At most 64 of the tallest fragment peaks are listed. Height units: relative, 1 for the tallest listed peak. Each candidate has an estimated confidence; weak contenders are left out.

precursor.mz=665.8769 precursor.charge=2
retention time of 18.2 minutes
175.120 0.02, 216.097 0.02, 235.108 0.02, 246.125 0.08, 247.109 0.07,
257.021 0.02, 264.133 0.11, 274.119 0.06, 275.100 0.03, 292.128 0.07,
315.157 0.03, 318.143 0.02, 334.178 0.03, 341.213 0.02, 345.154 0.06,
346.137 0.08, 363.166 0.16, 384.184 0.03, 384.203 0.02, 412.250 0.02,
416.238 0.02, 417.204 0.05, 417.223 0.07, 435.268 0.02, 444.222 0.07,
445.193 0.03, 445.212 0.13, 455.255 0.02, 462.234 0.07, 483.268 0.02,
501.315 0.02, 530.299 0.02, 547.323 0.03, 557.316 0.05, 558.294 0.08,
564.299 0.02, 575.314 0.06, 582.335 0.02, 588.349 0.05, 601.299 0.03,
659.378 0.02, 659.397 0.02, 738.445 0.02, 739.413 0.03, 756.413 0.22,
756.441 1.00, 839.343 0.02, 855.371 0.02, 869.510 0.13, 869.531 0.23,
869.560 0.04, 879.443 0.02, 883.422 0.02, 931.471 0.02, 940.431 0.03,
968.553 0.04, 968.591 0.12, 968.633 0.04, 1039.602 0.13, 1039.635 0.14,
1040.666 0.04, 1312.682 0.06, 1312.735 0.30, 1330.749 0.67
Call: QYAVLPASQVVR (99%)
PTMs: none
Formula: C60H99N17O17
Monoisotopic mass: 1329.7405 Da
Intensity explained: 64%
Neutral mass: 1329.739 Da
Order not shown by the fragments: Q1-Y2, Q9-V11
Fragment matches:
175.120 → y1
216.097 → int. SQ
235.108 → int. YA
264.133 → a2
274.119 → b2-H2O
275.100 → b2-NH3
292.128 → b2
334.178 → int. YAV
345.154 → b3-H2O
346.137 → b3-NH3
363.166 → b3
435.268 → y8^2
444.222 → b4-H2O
445.212 → b4-NH3
462.234 → b4
501.315 → y4
547.323 → a5
557.316 → b5-H2O
558.294 → b5-NH3
575.314 → b5
588.349 → y5
659.378 → y6
739.413 → y7-NH3
756.441 → y7
869.510 → y8
968.591 → y9
1039.635 → y10
1330.749 → precursor

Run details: The study checks expression of a recombinant fusion protein (MPB70 C-terminal region with the SARS-CoV-2 spike receptor-binding domain) in Mycobacterium bovis BCG. Culture filtrate and cell lysate of parental BCG and recombinant BCG 70C-RBD were separated by SDS-PAGE, and bands near 40 and 60 kDa were analysed by LC-MS/MS. Recorded for this sample: organism: Mycobacterium bovis BCG; medium: Sauton medium; extract: SDS-PAGE gel band, in-gel trypsin digest. The peptides result from digestion with trypsin. The measurements were made on TripleTOF 5600.